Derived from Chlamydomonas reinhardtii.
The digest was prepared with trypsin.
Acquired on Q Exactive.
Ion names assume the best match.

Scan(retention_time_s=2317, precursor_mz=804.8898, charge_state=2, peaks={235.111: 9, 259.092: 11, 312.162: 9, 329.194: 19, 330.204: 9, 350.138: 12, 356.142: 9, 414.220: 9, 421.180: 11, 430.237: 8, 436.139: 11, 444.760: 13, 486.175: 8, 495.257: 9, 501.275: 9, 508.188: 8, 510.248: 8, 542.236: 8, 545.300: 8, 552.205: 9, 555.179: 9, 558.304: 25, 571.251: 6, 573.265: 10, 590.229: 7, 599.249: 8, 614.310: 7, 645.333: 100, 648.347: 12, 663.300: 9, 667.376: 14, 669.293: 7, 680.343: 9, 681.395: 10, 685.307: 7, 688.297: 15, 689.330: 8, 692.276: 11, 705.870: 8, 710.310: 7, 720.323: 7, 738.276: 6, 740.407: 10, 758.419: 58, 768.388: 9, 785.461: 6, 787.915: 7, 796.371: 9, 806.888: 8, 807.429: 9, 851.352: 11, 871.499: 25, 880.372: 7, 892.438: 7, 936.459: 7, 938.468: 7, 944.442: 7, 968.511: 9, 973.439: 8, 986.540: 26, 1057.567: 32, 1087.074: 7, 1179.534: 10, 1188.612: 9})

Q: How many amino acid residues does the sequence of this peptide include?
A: The peptide has 16 residues.

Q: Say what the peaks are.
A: 235.111 (b2); 312.162 (y3-NH3); 329.194 (y3); 421.180 (b4); 430.237 (y4); 501.275 (y5); 552.205 (b5); 558.304 (y6); 645.333 (y7); 738.276 (b7); 740.407 (y8-H2O); 758.419 (y8); 796.371 (precursor-NH3 2+); 851.352 (b8); 871.499 (y9); 968.511 (y10-H2O); 986.540 (y10); 1057.567 (y11); 1179.534 (b12); 1188.612 (y12)

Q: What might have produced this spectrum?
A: YAADMADLISGATPGR (0.99)

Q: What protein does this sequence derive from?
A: alanine--glyoxylate transaminase (CHLRE_03g182800v5, A0A2K3DXV2), residues 196 to 211.

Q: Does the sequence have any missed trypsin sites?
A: Zero.